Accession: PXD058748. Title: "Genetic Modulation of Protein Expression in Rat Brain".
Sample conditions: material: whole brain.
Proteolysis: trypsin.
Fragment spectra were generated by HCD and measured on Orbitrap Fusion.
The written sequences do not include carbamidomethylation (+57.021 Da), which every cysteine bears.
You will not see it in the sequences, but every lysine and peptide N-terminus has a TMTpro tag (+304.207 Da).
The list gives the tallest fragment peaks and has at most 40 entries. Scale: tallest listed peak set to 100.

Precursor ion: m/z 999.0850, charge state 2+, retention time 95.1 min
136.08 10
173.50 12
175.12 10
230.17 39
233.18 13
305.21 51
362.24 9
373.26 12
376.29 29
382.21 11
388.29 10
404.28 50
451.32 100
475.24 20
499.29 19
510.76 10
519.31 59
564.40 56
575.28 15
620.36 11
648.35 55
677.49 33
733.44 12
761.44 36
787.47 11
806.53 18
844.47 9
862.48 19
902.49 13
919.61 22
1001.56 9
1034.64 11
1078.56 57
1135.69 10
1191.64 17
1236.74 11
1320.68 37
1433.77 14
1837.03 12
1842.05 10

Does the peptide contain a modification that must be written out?
No, there is none to report.

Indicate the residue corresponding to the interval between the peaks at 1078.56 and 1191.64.
The two peaks differ by 113.08; this matches leucine or isoleucine (L/I), residue mass 113.08.

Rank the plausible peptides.
#1 VDELTTDLEILK | 99%

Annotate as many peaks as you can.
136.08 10 ?
173.50 12 ?
175.12 10 ?
230.17 39 ?
233.18 13 ?
305.21 51 whole tag
362.24 9 ?
373.26 12 ?
376.29 29 a1
382.21 11 ?
388.29 10 ?
404.28 50 b1
451.32 100 y1
475.24 20 ?
499.29 19 ?
510.76 10 ?
519.31 59 b2
564.40 56 y2
575.28 15 ?
620.36 11 a3
648.35 55 b3
677.49 33 y3
733.44 12 a4
761.44 36 b4
787.47 11 ?
806.53 18 y4
844.47 9 b5-H2O
862.48 19 b5
902.49 13 ?
919.61 22 y5
1001.56 9 ?
1034.64 11 y6
1078.56 57 b7
1135.69 10 y7
1191.64 17 b8
1236.74 11 y8
1320.68 37 b9
1433.77 14 b10
1837.03 12 ?
1842.05 10 ?

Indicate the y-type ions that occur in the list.
y1, y2, y3, y4, y5, y6, y7 and y8.